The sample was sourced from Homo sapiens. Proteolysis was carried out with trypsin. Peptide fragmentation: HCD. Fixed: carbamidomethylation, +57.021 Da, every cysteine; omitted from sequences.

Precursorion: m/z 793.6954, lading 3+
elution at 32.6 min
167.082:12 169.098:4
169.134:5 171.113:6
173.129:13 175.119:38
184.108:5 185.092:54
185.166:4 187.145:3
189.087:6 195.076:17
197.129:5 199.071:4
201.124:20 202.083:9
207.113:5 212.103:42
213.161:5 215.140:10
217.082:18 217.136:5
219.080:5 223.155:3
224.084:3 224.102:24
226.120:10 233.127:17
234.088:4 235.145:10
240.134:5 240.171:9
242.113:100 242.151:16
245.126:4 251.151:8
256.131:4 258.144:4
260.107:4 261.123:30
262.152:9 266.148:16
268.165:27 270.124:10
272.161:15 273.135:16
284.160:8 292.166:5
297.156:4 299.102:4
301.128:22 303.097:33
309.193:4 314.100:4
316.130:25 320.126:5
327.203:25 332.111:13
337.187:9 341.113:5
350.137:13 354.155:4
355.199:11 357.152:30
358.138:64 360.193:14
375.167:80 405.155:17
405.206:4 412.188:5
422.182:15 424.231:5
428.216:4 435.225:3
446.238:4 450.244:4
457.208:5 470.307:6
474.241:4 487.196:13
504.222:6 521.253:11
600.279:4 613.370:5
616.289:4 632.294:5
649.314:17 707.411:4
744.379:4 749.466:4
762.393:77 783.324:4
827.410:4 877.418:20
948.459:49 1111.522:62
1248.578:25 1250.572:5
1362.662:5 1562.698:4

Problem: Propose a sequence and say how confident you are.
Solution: SPGLMSEDSNLHYADIQVCSR (confidence 99%)

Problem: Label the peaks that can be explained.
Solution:
167.08,b2-H2O
171.11,int(GL)
175.12,y1
185.09,b2
189.09,int(SE-CO)
199.07,int(SE-H2O)
202.08,int(SN)
217.08,int(SE)
219.08,int(MS)
223.16,int(LH-CO)
224.10,b3-H2O
242.11,b3
242.15,int(IQ)
245.13,y2-NH3
251.15,int(LH)
260.11,int(VC)
262.15,y2
268.17,int(PGL)
273.14,int(HY-CO)
301.13,int(HY)
314.10,int(SED-H2O)
327.20,a4
332.11,int(SED)
337.19,b4-H2O
350.14,int(YAD)
355.20,b4
405.16,y3-NH3
422.18,y3
428.22,int(ADIQ)
487.20,int(HYAD)
504.22,y4-NH3
521.25,y4
649.31,y5
744.38,y6-H2O
762.39,y6
877.42,y7
948.46,y8
1111.52,y9
1248.58,y10

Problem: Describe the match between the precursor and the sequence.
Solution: The error is +0.5 ppm relative to the theoretical m/z of 793.6950.

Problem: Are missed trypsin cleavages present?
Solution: Missed cleavages: none.

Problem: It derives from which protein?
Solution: Uncharacterized protein C11orf52 (C11orf52, Q96A22), residues 66 to 86.